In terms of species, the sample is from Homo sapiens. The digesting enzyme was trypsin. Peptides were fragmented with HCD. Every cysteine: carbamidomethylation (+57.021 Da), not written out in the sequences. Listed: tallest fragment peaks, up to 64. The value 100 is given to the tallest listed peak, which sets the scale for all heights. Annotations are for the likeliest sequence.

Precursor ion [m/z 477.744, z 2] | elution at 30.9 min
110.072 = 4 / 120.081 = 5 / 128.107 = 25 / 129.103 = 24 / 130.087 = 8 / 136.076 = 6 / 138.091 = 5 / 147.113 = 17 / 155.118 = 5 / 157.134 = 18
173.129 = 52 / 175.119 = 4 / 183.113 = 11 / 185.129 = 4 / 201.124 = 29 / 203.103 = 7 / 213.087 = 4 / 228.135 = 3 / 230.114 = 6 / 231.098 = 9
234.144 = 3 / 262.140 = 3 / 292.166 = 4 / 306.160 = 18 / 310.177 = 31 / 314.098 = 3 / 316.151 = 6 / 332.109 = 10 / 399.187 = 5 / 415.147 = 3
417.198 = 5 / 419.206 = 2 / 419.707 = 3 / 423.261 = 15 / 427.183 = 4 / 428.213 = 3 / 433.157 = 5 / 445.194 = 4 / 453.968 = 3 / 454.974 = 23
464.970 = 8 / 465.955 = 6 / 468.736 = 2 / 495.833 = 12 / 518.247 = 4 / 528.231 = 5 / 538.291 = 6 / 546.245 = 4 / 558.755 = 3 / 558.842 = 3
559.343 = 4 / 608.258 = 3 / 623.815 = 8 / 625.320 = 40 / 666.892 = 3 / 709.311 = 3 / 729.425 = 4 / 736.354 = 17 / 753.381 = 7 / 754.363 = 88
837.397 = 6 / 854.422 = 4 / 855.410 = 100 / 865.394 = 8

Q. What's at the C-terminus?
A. K = lysine.

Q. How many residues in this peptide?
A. The peptide has 8 residues.

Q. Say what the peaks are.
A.
- y7, 855.410
- y6, 754.363
- a2, 173.129
- y5, 625.320
- y2, 310.177
- b2, 201.124
- y1-H2O, 129.103
- y6-H2O, 736.354
- y1, 147.113
- y3, 423.261
- b2-H2O, 183.113
- int. Q[Deamidated]SD, 332.109
- int. TQ[Deamidated], 231.098
- y1-NH3, 130.087
- int. TQ[Deamidated]-CO, 203.103
- int. SDL, 316.151
- imm(Y), 136.076
- y4, 538.291
- y7-H2O, 837.397
- int. TQ[Deamidated]SD, 433.157
- b4-H2O, 399.187
- b4, 417.198
- int. Q[Deamidated]SDL, 445.194
- y2-H2O, 292.166
- int. TQ[Deamidated]-H2O, 213.087
- int. Q[Deamidated]SD-H2O, 314.098
- y7^2, 428.213
- parent-H2O^2, 468.736
- y7-H2O^2, 419.206

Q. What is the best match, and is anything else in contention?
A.
#1 VTQ[Deamidated]SDLYK: very high, 99%

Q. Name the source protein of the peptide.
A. Tumor protein D54 (TPD52L2, O43399), residues 120 to 127.

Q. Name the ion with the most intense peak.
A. The identity of the m/z 855.410 peak is y7: the last 7 residues (TQSDLYK), charge 1+.